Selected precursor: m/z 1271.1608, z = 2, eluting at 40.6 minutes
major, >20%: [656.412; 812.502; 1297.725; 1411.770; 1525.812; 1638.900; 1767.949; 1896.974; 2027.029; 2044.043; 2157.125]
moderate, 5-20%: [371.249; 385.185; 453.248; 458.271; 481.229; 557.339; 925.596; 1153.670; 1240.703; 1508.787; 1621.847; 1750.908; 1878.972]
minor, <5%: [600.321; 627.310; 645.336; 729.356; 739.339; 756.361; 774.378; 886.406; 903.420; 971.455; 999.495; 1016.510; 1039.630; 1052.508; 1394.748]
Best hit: AGANALFEELNNGSNNIGVVVSPVR [99%]
Elemental formula: C109H177N33O37
Calculated monoisotopic mass: 2540.2983 Da
Error: +3.4 ppm
Intensity explained: 96%
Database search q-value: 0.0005
Neutral mass: 2540.307 Da
Peak identities:
458.271  y4
557.339  y5
656.412  y6
812.502  y8
925.596  y9
1039.630  y10
1153.670  y11
1240.703  y12
1297.725  y13
1411.770  y14
1525.812  y15
1638.900  y16
1767.949  y17
1896.974  y18
2044.043  y19
2157.125  y20
385.185  b5
645.336  b7
774.378  b8
903.420  b9
1016.510  b10
1394.748  y14-NH3
1508.787  y15-NH3
1621.847  y16-NH3
1750.908  y17-NH3
1878.972  y18-H2O
2027.029  y19-NH3
756.361  b8-H2O
886.406  b9-NH3
999.495  b10-NH3

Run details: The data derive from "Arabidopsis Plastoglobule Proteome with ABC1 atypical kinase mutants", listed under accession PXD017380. Taxonomy: Arabidopsis thaliana. Sample details: strain: Col-0; time: 2.5 weeks growth; medium: soil, 16 hour photoperiod. Proteins were subjected to digestion with trypsin. Acquisition was done on Q Exactive.